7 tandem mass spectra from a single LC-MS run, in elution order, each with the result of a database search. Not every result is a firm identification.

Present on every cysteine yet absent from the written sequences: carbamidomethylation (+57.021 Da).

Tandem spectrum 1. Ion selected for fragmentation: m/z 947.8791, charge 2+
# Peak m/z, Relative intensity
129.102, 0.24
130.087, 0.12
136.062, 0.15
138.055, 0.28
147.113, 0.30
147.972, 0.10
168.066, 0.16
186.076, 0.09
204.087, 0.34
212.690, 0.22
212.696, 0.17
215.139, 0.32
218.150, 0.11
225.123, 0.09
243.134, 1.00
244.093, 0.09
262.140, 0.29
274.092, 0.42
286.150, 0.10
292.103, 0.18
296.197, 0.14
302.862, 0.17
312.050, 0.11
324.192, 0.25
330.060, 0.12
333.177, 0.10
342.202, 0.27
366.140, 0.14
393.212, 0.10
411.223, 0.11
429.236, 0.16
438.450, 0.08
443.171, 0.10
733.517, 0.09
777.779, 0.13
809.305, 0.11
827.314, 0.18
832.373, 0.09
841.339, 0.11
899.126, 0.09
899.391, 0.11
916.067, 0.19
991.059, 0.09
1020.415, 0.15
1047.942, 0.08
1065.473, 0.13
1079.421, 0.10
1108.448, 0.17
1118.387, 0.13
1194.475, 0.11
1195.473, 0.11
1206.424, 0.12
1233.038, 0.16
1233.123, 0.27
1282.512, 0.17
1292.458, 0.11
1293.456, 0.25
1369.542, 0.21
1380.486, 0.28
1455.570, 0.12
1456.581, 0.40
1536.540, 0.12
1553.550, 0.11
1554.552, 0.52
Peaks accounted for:
ion	m/z
y1-18	129.102
y1-17	130.087
y1	147.113
a2	215.139
b2-18	225.123
b2	243.134
y2	262.140
b3-18	324.192
b3	342.202
b4-18	411.223
b4	429.236
y10-98	1020.415
y10	1118.387
y12-98	1194.475
y12-98 iso1	1195.473
y12	1292.458
y15-98	1455.570
y15	1553.550
Putative IDs: {"ELVSSSSSGSDSDS[Phospho]EVDK": "40%", "ELVSSSSSGSDS[Phospho]DSEVDK": "30%", "ELVSSSSSGS[Phospho]DSDSEVDK": "15%"}
Localization is not certain.

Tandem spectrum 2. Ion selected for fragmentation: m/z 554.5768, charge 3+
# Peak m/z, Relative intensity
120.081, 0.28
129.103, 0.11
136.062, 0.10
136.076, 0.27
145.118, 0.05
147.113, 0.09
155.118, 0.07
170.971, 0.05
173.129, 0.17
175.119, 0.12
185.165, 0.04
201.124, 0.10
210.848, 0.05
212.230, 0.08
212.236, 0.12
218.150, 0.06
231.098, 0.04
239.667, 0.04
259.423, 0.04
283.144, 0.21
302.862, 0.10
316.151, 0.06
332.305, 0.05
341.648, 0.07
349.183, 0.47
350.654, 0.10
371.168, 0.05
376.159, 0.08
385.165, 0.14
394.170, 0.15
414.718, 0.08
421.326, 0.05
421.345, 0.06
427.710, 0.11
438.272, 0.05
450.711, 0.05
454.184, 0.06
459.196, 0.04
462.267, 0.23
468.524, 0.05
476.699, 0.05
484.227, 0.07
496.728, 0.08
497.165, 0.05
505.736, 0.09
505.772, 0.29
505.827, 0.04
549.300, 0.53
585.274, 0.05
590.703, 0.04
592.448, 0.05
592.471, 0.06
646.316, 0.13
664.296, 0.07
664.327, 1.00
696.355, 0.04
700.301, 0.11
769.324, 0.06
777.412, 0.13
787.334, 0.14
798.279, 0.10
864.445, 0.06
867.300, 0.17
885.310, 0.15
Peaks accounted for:
ion	m/z
SL-28 internal	173.129
y1	175.119
SL internal	201.124
DSL internal	316.151
y3	349.183
b7-98^2+	350.654
b8-98^2+	394.170
b9-98^2+	450.711
y4	462.267
b5-98	484.227
y5	549.300
b6-98	585.274
y6-18	646.316
y6	664.327
b7-98	700.301
y7	777.412
b8-98	787.334
b7	798.279
y8	864.445
b8-18	867.300
b8	885.310
Putative IDs: {"SNRGS[Phospho]TDSLDSLSSR": "55%", "S[Phospho]NRGSTDSLDSLSSR": "40%", "SNRGST[Phospho]DSLDSLSSR": "5%"}
Localization is not certain.

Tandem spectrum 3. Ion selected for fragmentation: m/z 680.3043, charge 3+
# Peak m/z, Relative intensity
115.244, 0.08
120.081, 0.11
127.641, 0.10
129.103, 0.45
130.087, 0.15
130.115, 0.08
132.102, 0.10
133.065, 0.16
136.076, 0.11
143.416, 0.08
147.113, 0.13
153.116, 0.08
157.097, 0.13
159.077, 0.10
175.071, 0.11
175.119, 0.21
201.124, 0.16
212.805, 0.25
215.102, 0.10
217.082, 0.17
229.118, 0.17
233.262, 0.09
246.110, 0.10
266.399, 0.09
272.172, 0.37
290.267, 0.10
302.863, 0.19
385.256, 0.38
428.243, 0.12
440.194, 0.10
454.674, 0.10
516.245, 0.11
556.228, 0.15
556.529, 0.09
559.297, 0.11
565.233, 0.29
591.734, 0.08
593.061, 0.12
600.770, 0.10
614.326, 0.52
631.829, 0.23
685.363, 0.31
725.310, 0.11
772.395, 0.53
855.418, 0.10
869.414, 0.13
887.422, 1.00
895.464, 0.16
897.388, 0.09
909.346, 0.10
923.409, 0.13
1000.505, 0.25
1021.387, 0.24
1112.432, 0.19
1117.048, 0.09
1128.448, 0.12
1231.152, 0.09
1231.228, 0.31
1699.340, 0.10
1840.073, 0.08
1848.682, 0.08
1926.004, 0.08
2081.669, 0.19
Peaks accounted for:
ion	m/z
y1	175.119
b2	215.102
y2	272.172
y3	385.256
b5-17	556.228
y5	614.326
y6	685.363
y13-17^2+	725.310
y7	772.395
y8-18	869.414
y8	887.422
y9	1000.505
b9-18	1021.387
Putative IDs: {"[Acetyl]-ATDDKTS[Phospho]PTLDSANDLPR": "85%", "[Acetyl]-ATDDKT[Phospho]SPTLDSANDLPR": "10%"}
Localization is not certain.
Elemental formula: C80H132N23O37P | Order not shown by the fragments: A1-T2, D3-T9, N14-D15

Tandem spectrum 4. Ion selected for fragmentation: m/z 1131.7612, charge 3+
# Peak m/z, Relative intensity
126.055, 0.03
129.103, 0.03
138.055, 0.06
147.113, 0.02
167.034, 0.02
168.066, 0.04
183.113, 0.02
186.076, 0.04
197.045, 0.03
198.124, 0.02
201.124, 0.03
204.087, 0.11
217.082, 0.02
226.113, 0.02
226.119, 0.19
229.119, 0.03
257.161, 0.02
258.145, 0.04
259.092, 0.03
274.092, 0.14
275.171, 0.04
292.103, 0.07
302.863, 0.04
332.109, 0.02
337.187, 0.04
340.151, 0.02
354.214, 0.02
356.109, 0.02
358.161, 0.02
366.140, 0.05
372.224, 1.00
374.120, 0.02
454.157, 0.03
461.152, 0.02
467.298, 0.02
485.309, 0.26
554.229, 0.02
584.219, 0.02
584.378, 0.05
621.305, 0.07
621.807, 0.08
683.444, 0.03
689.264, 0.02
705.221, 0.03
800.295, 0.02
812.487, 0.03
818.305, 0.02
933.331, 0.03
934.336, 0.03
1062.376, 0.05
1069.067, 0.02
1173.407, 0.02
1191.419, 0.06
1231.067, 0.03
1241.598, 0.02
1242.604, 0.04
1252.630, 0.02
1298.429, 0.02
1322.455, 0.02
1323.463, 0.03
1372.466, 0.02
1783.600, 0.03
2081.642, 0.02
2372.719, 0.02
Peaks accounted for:
ion	m/z
y1-18	129.103
y1	147.113
PQ-28 internal	198.124
a2	201.124
SE internal	217.082
PQ internal	226.119
b2	229.119
y2-18	257.161
y2-17	258.145
EE internal	259.092
y2	275.171
EDS internal	332.109
b3-18	340.151
y3-18	354.214
EED-18 internal	356.109
b3	358.161
y3	372.224
EED internal	374.120
EEDS internal	461.152
y4-18	467.298
y4	485.309
b5-18	584.219
y5	584.378
y6	683.444
b6	689.264
b7-18	800.295
y7	812.487
b7	818.305
b8	933.331
b8 iso1	934.336
b9	1062.376
b10-18	1173.407
b10	1191.419
b11	1322.455
b11 iso1	1323.463
Putative IDs: {"EVEEDSEDEEMSEDEEDDSS[Phospho]GEEVVIPQK": "50%", "EVEEDSEDEEMSEDEEDDS[Phospho]SGEEVVIPQK": "40%", "EVEEDSEDEEMS[Phospho]EDEEDDSSGEEVVIPQK": "10%"}
Localization is not certain.

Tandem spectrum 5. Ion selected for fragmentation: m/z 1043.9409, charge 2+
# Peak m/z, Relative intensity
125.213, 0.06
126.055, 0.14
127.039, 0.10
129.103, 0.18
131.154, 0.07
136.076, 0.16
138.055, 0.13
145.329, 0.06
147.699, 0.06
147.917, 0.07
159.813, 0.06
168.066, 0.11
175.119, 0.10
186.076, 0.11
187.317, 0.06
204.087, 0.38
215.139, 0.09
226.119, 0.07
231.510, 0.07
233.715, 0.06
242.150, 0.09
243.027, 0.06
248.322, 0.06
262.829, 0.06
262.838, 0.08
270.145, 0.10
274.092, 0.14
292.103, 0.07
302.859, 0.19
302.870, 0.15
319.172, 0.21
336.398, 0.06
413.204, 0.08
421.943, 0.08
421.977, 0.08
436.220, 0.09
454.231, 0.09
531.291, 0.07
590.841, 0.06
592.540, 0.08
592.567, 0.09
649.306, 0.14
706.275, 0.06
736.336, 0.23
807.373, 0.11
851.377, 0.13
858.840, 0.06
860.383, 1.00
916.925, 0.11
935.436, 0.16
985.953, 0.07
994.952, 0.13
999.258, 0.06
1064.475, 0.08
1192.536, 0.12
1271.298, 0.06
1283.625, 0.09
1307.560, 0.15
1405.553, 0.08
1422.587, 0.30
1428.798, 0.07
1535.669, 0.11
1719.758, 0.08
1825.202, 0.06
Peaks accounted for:
ion	m/z
y1	175.119
b3-98	270.145
y3	319.172
PSLD internal	413.204
b5-98	454.231
y6	649.306
y7	736.336
y8	807.373
y16-18^2+	851.377
y16^2+	860.383
y17^2+	916.925
y9	935.436
prec-98^2+	994.952
y10	1064.475
y11	1192.536
y12	1307.560
y13-17	1405.553
y13	1422.587
y14	1535.669
y16	1719.758
Putative IDs: {"S[Phospho]SLPSLDDQEQASSGWGSR": "60%", "SS[Phospho]LPSLDDQEQASSGWGSR": "40%"}
Localization is not certain.

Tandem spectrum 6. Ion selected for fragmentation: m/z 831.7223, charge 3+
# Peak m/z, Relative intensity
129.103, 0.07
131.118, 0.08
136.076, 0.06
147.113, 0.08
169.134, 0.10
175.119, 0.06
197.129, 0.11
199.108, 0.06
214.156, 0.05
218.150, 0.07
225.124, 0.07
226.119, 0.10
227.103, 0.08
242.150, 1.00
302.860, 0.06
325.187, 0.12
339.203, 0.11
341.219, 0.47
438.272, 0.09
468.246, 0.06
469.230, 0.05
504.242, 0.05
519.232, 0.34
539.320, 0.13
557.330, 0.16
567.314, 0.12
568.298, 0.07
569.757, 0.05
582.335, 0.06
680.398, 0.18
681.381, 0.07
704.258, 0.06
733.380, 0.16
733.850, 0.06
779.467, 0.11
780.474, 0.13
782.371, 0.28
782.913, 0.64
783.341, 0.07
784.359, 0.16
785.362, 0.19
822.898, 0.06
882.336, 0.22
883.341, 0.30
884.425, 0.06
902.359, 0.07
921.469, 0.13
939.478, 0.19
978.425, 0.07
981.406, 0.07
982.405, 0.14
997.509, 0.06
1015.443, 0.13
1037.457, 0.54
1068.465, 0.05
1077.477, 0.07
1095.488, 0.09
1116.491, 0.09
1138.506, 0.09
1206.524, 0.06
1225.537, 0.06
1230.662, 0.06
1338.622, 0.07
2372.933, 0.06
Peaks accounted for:
ion	m/z
y1-18	129.103
y1	147.113
VP-28 internal	169.134
VP internal	197.129
PT internal	199.108
a2	214.156
y2	218.150
b2-17	225.124
PE internal	227.103
b2	242.150
QVP internal	325.187
b3	341.219
b4	438.272
y9^2+	519.232
b5	539.320
y5	557.330
y10^2+	569.757
PEEM[Oxidation]SN internal	704.258
y9-98	939.478
y9	1037.457
y19-17^2+	1068.465
y10	1138.506
b11-17	1225.537
b12-17	1338.622
Putative IDs: {"LQVPTPEEM[Oxidation]SNLTPESS[Phospho]PELAK": "65%", "LQVPTPEEM[Oxidation]SNLTPES[Phospho]SPELAK": "25%"}
Localization is not certain.

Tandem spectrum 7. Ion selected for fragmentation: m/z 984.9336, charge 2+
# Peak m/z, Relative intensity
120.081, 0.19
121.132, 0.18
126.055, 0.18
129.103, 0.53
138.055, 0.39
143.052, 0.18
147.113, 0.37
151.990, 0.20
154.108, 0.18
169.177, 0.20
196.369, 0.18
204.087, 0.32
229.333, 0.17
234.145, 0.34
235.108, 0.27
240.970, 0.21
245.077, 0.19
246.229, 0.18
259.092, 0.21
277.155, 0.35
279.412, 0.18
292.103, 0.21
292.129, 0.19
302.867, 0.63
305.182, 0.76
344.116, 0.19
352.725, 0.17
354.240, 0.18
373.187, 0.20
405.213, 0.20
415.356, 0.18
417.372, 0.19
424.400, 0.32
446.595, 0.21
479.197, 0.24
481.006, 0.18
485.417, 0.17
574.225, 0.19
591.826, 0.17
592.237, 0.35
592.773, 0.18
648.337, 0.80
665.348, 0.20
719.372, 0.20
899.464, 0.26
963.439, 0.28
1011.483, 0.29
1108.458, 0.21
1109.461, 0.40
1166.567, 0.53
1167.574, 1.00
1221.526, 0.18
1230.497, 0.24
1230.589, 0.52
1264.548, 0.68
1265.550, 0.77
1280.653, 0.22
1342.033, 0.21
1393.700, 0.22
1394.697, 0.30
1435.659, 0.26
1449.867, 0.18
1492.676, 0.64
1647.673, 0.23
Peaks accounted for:
ion	m/z
immonium F	120.081
y1-18	129.103
y1	147.113
y2	234.145
a2	235.108
FSG internal	292.129
y3	305.182
b7-18	574.225
b7	592.237
y7	665.348
y10	1108.458
y12-98	1166.567
y12	1264.548
y12 iso1	1265.550
y15-98	1393.700
y15-98 iso1	1394.697
Putative IDs: {"DFSGAGGIGVFS[Phospho]ESSSVASK": "80%"}

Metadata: Organism: Homo sapiens. Sample details: material: brain tissue, entorhinal cortex; clinical group: Alzheimer's disease (Braak stage III-IV); extract: Fe(III)-IMAC phosphopeptide enrichment. Proteins were digested with trypsin. MS2 spectra: HCD, acquired on Q Exactive HF.